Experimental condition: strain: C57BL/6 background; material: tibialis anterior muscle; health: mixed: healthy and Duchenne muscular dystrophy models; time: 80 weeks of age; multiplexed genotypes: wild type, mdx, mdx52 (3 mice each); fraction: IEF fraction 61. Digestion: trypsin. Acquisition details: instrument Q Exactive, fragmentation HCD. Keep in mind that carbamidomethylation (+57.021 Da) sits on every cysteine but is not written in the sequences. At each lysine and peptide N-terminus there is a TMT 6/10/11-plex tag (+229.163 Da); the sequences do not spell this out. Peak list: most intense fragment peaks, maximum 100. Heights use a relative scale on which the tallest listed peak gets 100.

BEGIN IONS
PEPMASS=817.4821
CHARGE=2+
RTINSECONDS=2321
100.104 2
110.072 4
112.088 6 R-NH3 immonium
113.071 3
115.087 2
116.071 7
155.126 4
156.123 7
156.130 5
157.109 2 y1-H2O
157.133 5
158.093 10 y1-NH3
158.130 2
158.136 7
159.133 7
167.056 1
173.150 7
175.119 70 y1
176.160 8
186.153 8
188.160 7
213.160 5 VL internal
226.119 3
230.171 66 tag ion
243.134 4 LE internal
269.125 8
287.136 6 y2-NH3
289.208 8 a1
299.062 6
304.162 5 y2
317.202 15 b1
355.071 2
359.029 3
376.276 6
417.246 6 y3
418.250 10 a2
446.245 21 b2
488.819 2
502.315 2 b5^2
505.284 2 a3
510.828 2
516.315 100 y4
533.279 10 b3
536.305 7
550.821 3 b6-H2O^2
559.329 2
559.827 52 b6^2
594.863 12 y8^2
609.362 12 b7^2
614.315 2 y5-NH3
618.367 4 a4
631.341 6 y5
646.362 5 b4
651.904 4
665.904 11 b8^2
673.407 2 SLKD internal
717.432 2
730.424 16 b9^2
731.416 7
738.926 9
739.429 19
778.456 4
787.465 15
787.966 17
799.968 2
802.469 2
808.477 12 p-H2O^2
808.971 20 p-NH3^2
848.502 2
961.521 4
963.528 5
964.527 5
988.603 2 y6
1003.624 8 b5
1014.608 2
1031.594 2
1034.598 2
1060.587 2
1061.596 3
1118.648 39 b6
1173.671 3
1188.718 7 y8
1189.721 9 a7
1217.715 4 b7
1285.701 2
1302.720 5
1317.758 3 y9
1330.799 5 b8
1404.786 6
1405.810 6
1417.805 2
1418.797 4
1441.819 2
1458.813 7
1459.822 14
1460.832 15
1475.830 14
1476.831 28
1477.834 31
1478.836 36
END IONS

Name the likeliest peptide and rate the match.
1) SESLKDVLER (prob. 0.99)

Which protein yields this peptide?
Bisphosphoglycerate mutase (Bpgm, P15327), residues 155 to 164.

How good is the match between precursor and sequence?
The mass error is +2.7 ppm, as the calculated m/z is 817.4799.

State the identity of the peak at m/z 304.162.
It is y2 at m/z 304.162: the last 2 residues (ER), charge 1+.